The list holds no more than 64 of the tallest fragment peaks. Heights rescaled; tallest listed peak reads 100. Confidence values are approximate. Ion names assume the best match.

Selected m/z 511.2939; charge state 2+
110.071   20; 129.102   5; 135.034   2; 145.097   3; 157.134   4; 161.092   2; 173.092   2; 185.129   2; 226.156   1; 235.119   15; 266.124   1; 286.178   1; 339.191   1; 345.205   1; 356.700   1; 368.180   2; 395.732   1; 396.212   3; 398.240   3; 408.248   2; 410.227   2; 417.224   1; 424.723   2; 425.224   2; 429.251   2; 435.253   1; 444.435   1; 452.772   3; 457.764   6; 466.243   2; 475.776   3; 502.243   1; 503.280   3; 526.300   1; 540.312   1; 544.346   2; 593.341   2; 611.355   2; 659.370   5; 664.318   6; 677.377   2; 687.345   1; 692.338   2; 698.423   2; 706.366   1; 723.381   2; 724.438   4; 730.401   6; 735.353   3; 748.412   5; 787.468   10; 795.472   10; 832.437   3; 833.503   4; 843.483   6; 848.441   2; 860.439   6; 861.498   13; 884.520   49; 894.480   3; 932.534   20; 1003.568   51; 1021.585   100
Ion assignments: 1021.585: precursor, 884.520: y9, 110.071: Imm-H, 932.534: b9, 235.119: b2, 861.498: b8, 787.468: y8, 730.401: b7-H2O, 843.483: b8-H2O, 457.764: b9-H2O²⁺, 748.412: b7, 659.370: y7, 833.503: a8, 544.346: y6, 611.355: internal-PKDAKA, 161.092: y2, 677.377: b6, 540.312: internal-PKDAK, 339.191: b6²⁺, 345.205: b3-H2O
Rank 1: HPKDAKALAA, probability 0.99
Formula: C45H76N14O13 | Calculated monoisotopic mass: 1020.5716 Da | Error: +1.6 ppm | Source protein: Two pore channel protein 1 (TPCN1, Q9ULQ1) | Protein positions: 90-99 | Observed mass: 1020.573 Da | Order not shown by the fragments: A5-K6

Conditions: The sample is from Homo sapiens. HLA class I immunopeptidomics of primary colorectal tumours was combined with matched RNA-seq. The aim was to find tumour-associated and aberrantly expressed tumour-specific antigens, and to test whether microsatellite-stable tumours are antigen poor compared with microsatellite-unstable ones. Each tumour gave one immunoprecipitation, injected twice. Take into account that no protease digestion was applied to these peptides. Acquired on Orbitrap Ascend.